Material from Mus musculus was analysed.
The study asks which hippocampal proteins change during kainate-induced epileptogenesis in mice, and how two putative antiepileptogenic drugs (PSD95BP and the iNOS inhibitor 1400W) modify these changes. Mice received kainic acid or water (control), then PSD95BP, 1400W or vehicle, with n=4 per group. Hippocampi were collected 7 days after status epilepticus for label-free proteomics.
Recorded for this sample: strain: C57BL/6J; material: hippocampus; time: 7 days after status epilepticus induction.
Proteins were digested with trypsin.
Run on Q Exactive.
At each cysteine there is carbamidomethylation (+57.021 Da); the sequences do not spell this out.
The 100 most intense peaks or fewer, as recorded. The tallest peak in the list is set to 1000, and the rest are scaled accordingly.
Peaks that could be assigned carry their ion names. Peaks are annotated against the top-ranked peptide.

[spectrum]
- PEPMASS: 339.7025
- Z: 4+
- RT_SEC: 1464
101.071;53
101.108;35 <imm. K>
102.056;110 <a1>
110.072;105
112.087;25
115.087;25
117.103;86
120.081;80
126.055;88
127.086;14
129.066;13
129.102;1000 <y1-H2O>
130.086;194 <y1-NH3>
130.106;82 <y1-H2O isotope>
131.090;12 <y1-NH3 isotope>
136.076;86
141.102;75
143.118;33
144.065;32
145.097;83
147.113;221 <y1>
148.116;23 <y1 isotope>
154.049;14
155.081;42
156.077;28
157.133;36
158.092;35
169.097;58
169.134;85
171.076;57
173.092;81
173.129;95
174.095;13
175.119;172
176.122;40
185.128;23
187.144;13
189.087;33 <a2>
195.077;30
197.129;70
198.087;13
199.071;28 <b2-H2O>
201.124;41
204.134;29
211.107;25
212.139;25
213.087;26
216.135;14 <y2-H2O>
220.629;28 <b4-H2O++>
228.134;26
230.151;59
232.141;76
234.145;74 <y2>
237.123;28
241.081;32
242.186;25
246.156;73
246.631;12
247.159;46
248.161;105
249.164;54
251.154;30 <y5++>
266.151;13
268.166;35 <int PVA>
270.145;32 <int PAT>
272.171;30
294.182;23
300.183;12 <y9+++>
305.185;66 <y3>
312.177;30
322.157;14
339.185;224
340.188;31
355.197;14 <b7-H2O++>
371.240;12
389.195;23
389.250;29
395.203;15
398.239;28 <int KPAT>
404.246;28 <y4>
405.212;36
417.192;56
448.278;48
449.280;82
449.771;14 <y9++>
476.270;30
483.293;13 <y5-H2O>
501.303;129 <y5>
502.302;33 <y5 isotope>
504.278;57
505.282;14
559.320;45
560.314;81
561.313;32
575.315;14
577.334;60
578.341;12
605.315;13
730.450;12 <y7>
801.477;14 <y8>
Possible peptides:
- ESLKPATKPVASK - 99%
Modified residues: none | Elemental formula: C60H106N16O19 | Monoisotopic mass: 1354.7820 Da | Error: -0.8 ppm | Matched intensity: 40% | Backbone bonds with an ion: 8 of 12 | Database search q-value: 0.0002 | Observed mass: 1354.781 Da | Order taken from the database: E1-K4, T7-K8